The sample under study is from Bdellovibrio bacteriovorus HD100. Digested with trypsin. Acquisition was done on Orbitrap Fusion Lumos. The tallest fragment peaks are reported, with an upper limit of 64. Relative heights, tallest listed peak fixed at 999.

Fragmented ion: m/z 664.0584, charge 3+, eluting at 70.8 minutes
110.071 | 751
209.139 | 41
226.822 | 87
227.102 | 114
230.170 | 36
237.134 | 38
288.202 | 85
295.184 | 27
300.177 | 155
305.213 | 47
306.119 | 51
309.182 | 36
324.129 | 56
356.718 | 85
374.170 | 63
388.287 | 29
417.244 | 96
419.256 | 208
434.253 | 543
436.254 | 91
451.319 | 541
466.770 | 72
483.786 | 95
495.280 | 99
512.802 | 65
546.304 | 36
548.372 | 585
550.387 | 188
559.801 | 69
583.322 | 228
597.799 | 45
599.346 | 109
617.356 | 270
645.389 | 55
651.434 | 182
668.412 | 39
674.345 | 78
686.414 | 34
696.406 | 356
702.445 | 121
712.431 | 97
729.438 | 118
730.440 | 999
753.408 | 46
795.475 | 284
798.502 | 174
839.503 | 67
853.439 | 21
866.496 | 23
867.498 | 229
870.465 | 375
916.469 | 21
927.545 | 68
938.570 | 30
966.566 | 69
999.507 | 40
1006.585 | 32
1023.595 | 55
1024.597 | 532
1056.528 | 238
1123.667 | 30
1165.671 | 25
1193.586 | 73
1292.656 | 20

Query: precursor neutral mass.
Result 1989.153 Da; calc: (m/z − 1.00728) × 3.

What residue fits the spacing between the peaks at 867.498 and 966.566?
Subtraction gives 99.068, which matches the residue mass of valine (V) (99.068).

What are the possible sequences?
[+304.2071]-NPTLHVPEFTVK[+304.2071]
Match confidence: 99%
Not ruled out: nothing close

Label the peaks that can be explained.
immonium H: 110.071
int HV-CO: 209.139
int PE: 227.102
int HV: 237.134
cleaved tag: 305.213
int PEF: 374.170
b1: 419.256
b5++: 434.253
y1: 451.319
b6++: 483.786
y6++: 512.802
y2: 550.387
b3-H2O: 599.346
b3: 617.356
y3: 651.434
a4: 702.445
b4-H2O: 712.431
b4: 730.440
y4: 798.502
a5: 839.503
b5: 867.498
y5: 927.545
a6: 938.570
b6: 966.566
y6-H2O: 1006.585
y6: 1024.597
y7: 1123.667
Probably co-isolated: [+304.2071]-MFLVHGEPVAADELR, 3+, precursor 663.36. Ions: y2 288.202, y3 417.244, b2 583.322, y6 674.345, b3 696.406, b4 795.475, y8 870.465, y9 999.507, y10 1056.528, y11 1193.586, y12 1292.656